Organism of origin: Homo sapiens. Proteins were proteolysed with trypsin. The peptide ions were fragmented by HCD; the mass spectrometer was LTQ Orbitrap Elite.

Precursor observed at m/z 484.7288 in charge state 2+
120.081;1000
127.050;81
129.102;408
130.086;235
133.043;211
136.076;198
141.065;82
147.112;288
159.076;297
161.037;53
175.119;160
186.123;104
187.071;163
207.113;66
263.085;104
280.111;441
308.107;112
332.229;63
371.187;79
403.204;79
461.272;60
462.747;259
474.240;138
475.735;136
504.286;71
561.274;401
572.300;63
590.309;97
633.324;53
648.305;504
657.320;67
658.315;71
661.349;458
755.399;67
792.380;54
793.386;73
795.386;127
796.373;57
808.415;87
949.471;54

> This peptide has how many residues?
Residues: 8.

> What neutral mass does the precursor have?
That works out to 967.443 Da: (m/z − 1.00728) × 2.

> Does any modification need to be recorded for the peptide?
Yes, modified as follows: carbamidomethylation on C1.

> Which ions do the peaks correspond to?
120.081: F immonium, 129.102: y1-H2O, 130.086: y1-NH3, 133.043: a1, 147.112: y1, 159.076: int(EG-CO), 186.123: int(GK), 187.071: int(EG), 280.111: a2, 308.107: b2, 332.229: y3, 461.272: y4, 572.300: y5-H2O, 590.309: y5, 661.349: y6, 808.415: y7

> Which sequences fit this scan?
- C[Carbamidomethyl]FAEEGKK, almost certain

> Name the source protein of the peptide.
Albumin (ALB, P02768), residues 591 to 598.

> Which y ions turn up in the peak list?
y1, y3, y4, y5, y6 and y7.

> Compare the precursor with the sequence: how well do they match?
m/z calculated: 484.7289. Resulting error: -0.3 ppm.

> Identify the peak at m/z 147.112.
The identity of the m/z 147.112 peak is y1: the last residue (K), charge 1+.